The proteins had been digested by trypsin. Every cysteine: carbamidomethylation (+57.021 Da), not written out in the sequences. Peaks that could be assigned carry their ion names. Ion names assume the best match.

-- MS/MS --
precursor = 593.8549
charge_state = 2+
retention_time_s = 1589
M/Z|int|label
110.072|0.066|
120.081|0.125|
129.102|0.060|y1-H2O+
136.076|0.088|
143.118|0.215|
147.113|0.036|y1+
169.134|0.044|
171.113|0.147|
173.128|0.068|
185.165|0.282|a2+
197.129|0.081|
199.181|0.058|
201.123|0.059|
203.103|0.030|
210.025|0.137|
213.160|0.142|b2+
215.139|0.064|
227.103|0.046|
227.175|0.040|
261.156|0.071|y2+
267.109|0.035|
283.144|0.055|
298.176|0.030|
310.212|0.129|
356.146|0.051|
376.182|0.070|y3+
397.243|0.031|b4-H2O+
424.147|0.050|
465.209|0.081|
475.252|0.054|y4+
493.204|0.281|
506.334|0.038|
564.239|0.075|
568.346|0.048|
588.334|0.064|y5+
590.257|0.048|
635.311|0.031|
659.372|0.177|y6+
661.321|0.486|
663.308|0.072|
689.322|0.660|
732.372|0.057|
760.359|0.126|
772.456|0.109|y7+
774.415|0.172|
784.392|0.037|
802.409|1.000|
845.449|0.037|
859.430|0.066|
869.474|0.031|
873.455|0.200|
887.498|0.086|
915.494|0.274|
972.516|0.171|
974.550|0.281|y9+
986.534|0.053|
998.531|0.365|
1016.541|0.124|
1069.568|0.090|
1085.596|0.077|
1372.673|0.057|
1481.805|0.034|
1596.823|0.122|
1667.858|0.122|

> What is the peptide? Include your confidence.
LVTTIALVDNK, 99%

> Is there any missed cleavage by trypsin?
Missed cleavages: none.

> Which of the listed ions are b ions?
b2.

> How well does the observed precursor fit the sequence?
The expected m/z is 593.8557, making the error -1.4 ppm.